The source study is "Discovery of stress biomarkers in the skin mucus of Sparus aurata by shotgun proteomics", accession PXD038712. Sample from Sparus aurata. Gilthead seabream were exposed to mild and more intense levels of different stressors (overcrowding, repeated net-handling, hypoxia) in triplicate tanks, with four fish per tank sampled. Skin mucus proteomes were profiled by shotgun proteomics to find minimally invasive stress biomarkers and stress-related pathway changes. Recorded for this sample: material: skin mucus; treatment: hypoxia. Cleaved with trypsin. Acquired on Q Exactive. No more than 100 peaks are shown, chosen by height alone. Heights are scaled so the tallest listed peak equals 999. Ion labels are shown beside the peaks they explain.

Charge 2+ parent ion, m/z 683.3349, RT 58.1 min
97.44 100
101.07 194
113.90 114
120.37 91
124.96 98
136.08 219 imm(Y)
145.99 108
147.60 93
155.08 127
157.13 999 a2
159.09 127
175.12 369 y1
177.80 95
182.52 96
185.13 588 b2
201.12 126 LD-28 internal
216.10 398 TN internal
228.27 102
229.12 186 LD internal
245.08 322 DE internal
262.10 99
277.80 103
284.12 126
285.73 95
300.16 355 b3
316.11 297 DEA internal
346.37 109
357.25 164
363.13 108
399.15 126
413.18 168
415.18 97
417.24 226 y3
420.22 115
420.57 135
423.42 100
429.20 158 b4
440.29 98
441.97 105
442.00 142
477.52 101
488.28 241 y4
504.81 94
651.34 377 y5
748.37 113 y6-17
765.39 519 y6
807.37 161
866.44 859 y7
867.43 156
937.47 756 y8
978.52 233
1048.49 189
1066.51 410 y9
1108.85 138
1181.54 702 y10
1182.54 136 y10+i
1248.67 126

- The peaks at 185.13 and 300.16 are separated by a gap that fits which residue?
  The spacing of 115.03 matches aspartate (D), whose residue mass is 115.03.

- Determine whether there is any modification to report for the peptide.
  No reportable modification.

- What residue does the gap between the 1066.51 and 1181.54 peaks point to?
  The spacing of 115.03 matches aspartate (D), whose residue mass is 115.03.

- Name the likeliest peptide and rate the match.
  ALDEATNYALER 99%

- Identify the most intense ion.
  That peak, m/z 157.13, is a2: the first 2 residues (AL), charge 1+, minus CO.

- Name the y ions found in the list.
  y1, y3, y4, y5, y6, y7, y8, y9 and y10.